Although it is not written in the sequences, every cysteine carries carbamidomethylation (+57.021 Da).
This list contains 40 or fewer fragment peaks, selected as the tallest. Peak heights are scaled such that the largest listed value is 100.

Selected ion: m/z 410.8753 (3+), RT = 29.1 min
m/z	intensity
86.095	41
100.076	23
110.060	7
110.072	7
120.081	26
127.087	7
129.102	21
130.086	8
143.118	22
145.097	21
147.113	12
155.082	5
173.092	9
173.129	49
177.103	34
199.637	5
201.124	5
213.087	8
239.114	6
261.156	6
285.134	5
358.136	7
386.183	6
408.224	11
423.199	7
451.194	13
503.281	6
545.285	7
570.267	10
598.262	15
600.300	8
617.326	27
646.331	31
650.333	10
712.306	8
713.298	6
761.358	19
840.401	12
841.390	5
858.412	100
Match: ATSIPDTHFNK (99%)
Modified residues: none | Molecular formula: C54H83N15O18 | Theoretical neutral mass: 1229.6041 Da | Intensity explained: 72% | Cleavages seen: 8 of 10 | Observed mass: 1229.604 Da
Ion assignments: {"y7": 858.412, "int(SI-CO)": 173.129, "L/I immonium": 86.095, "y5": 646.331, "F immonium": 120.081, "a2": 145.097, "y1-H2O": 129.102, "y6": 761.358, "int(PDTHF)": 598.262, "int(PDTH)": 451.194, "y1": 147.113, "y7-H2O": 840.401, "y3": 408.224, "b2": 173.092, "int(PDTHFN)": 712.306, "y1-NH3": 130.086, "int(PD)": 213.087, "y4": 545.285, "H immonium": 110.072, "y2": 261.156, "int(THF)": 386.183, "int(TH)": 239.114, "b2-H2O": 155.082, "int(HF)": 285.134, "y7-NH3": 841.390, "int(SI)": 201.124}

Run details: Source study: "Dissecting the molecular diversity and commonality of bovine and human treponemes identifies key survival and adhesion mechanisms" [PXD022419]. Recorded for this sample: organism: Treponema phagedenis; material: cell pellet. Protease: trypsin. The spectra were recorded on Q Exactive.